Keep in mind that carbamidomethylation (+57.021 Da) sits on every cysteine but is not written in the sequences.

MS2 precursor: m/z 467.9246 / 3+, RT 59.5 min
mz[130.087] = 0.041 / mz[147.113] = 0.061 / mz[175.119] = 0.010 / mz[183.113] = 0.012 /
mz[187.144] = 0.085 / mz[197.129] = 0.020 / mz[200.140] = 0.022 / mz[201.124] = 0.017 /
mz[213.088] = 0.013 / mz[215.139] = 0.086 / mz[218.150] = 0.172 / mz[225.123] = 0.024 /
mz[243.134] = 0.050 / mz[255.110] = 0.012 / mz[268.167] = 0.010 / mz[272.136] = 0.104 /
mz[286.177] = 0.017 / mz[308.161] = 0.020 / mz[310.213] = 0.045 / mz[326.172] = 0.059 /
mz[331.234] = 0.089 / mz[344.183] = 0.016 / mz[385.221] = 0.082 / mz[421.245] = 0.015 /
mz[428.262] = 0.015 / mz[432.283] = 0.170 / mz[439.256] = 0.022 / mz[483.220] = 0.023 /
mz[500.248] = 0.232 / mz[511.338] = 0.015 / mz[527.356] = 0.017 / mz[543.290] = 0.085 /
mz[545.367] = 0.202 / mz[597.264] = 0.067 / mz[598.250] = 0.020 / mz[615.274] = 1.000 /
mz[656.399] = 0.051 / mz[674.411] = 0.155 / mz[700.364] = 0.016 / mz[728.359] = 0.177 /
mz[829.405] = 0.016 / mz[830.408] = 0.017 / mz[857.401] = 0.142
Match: RDIDDLELTLAK, probability 99%
Theoretical neutral mass: 1400.7511 Da | Precursor error: +0.6 ppm | Explained intensity: 92% | Cleavages seen: 10 of 11 | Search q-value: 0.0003 | Protein match: Myosin-7 (Myh7, Q91Z83) | Location: 952-963 | Organism: Mus musculus | Precursor neutral mass: 1400.752 Da
Peak labels:
130.087  y1-NH3
147.113  y1
187.144  int. LT-CO
197.129  int. LT-H2O
200.140  y2-H2O
201.124  y2-NH3
215.139  int. LT
218.150  y2
225.123  int. LE-H2O
243.134  int. LE
255.110  b2-NH3
268.167  int. TLA-H2O
272.136  b2
286.177  int. TLA
326.172  int. ELT-H2O
331.234  y3
344.183  int. ELT
385.221  b3
432.283  y4
483.220  b4-NH3
500.248  b4
527.356  y5-H2O
545.367  y5
597.264  b5-H2O
598.250  b5-NH3
615.274  b5
656.399  y6-H2O
674.411  y6
700.364  a6
728.359  b6
829.405  a7
857.401  b7

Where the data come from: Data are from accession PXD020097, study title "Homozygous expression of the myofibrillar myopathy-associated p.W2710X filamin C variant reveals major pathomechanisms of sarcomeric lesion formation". The biological material was derived from Mus musculus. Proteins were subjected to digestion with trypsin. MS instrument: Q Exactive.